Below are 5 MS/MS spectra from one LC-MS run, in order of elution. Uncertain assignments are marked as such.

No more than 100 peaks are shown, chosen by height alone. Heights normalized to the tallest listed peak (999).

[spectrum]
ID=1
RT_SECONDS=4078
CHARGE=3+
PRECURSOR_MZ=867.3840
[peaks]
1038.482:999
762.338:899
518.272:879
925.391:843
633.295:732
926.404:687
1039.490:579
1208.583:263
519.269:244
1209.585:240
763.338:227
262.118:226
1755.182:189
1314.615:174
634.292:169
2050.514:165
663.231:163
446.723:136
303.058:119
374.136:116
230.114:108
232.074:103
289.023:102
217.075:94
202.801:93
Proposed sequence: AC(+57.02)NDGVSEGC(+57.02)TQLGIIYEN(+0.98)GQGTR (0.90)
Molecular formula: C104H166N32O42S2 | Error: +0.9 ppm | Bond coverage: 7 of 23 | Source protein: Putative beta-lactamase HcpE (hcpE, O25021) | Order not fixed by the main ion series: A1-C2, N3-L13, G14-I15, G20-R24
Peaks accounted for:
TQ internal: 230.11
b2: 232.07
y5: 518.27
y5 isotope: 519.27
y6: 633.30
y6 isotope: 634.29
y7: 762.34
y7 isotope: 763.34
y8: 925.39
y8 isotope: 926.40
y9: 1038.48
y9 isotope: 1039.49
y11: 1208.58
y11 isotope: 1209.59

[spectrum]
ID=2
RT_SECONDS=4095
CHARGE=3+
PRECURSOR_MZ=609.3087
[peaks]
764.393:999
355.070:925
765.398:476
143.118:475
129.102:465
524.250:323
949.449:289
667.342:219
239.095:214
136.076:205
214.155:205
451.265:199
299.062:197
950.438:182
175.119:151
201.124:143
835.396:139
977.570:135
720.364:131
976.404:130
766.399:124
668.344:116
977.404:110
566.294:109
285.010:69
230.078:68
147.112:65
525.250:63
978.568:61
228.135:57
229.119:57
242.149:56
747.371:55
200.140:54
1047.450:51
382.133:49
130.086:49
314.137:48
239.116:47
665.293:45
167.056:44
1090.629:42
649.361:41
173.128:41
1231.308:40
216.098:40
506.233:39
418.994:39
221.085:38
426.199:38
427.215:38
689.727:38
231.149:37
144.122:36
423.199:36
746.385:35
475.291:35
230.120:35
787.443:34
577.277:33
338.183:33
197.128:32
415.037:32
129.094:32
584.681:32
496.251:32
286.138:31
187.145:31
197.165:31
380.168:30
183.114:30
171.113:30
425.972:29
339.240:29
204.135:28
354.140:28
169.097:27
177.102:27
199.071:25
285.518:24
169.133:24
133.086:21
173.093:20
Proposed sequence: (+57.02)-IDHTPVDNLPTDLYR (0.65); or IDH(+57.02)TPVDNLPTDLYR (0.20)
The peaks do not settle the modification site.
Source protein: Ribonuclease J (rnj, P56185)
Peaks accounted for (top candidate):
Imm-Y: 136.08
a1: 143.12
a1 isotope: 144.12
PV-CO internal: 169.13
b1: 171.11
y1: 175.12
PV internal: 197.13
NL-CO internal: 200.14
DL-CO internal: 201.12
NL internal: 228.14
DL internal: 229.12
DN internal: 230.08
HT internal: 239.12
b2: 286.14
PTD internal: 314.14
y2: 338.18
DHT internal: 354.14
b3: 423.20
PVDN internal: 426.20
LPTD internal: 427.22
y3: 451.27
a4: 496.25
b4-H2O: 506.23
b4: 524.25
b4 isotope: 525.25
y4: 566.29
y5: 667.34
y5 isotope: 668.34
b6: 720.36
y6-H2O: 746.39
y6-NH3: 747.37
y6: 764.39
y6 isotope: 765.40
y6 2nd isotope: 766.40
b7: 835.40

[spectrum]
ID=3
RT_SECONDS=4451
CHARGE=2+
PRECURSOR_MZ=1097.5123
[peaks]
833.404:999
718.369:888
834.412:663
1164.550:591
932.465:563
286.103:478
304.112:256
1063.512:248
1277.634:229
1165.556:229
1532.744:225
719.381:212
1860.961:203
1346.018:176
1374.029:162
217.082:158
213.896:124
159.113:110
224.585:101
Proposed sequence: TDSVSDGPSALTMVN(+0.98)GGQDLTK (0.90)
Molecular formula: C89H148N24O38S | Error: -0.3 ppm | Bond coverage: 9 of 21 | Source protein: Flagellin (AA973_03590, A0A1A9HAX2) | Order not fixed by the main ion series: T1-D2, V4-G7, P8-A10, G16-K22
Peaks accounted for:
b2: 217.08
b3-H2O: 286.10
b3: 304.11
y7: 718.37
y7 isotope: 719.38
y8: 833.40
y8 isotope: 834.41
y9: 932.47
y10: 1063.51
y11: 1164.55
y11 isotope: 1165.56
y12: 1277.63
y15: 1532.74

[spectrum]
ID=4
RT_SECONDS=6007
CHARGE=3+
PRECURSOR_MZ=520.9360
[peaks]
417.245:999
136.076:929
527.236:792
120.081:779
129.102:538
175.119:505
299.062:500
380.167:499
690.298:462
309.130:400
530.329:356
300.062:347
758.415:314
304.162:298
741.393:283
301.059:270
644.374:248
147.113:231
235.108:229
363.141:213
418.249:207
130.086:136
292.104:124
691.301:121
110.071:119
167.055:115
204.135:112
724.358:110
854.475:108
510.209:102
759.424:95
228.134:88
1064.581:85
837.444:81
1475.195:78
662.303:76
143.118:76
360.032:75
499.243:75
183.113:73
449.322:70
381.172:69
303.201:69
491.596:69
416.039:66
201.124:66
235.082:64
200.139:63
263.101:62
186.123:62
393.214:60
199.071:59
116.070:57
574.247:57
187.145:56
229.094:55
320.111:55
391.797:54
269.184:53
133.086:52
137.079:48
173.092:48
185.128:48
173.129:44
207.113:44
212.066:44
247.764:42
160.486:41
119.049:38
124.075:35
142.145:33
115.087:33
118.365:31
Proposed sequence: (+57.02)-NHAFYLNNLIER (0.50); or NH(+57.02)AFYLNNLIER (0.25)
The peaks do not settle the modification site.
Peaks accounted for (top candidate):
Imm-H: 110.07
Imm-F: 120.08
Imm-Y: 136.08
Imm-Y isotope: 137.08
y1: 175.12
LN-CO internal: 200.14
LN internal: 228.13
NN internal: 229.09
b2-NH3: 292.10
y2: 304.16
b2: 309.13
b3-NH3: 363.14
b3: 380.17
b3 isotope: 381.17
y3: 417.25
y3 isotope: 418.25
a4: 499.24
b4-NH3: 510.21
b4: 527.24
y4: 530.33
y5: 644.37
a5: 662.30
b5: 690.30
b5 isotope: 691.30
y6-NH3: 741.39
y6: 758.42
y6 isotope: 759.42
y7-NH3: 854.48

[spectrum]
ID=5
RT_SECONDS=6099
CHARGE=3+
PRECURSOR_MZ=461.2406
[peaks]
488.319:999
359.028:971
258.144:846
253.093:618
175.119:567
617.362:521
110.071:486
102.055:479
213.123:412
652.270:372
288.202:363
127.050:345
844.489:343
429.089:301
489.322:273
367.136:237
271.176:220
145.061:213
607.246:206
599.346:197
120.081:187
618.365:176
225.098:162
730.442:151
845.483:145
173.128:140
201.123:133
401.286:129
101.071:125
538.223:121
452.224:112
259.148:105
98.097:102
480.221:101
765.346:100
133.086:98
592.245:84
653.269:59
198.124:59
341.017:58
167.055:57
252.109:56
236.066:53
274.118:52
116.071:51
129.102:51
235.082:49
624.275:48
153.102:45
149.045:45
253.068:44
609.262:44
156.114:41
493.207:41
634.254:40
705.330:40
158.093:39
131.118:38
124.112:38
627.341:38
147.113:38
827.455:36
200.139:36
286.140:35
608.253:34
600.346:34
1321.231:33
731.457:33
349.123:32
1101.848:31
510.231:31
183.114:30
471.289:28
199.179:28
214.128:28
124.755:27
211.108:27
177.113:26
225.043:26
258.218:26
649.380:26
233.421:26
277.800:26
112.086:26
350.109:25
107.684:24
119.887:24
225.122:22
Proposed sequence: (+57.02)-DIDHNIESIIR (0.70)
Peaks accounted for:
Imm-E: 102.06
Imm-H: 110.07
Imm-R-NH3: 112.09
a1: 145.06
y1-NH3: 158.09
SI-CO internal: 173.13
y1: 175.12
SI-H2O internal: 183.11
SI internal: 201.12
DH-CO internal: 225.10
HN internal: 252.11
DH internal: 253.09
a2: 258.14
a2 isotope: 259.15
y2-NH3: 271.18
b2: 286.14
y2: 288.20
DHN internal: 367.14
y3: 401.29
y4-NH3: 471.29
IDHN internal: 480.22
y4: 488.32
y4 isotope: 489.32
a4: 510.23
b4: 538.22
y5-H2O: 599.35
y5-H2O isotope: 600.35
y5: 617.36
y5 isotope: 618.37
a5: 624.28
b5-H2O: 634.25
b5: 652.27
b5 isotope: 653.27
y6: 730.44
y6 isotope: 731.46
b6: 765.35
y7-NH3: 827.46
y7: 844.49
y7 isotope: 845.48

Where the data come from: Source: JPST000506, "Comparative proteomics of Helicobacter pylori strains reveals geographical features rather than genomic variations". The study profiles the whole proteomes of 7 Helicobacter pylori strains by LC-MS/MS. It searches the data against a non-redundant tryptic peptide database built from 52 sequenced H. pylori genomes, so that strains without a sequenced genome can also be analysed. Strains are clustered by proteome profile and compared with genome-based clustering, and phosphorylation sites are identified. Recorded for this sample: organism: Helicobacter pylori. Peptides were generated by digestion with trypsin.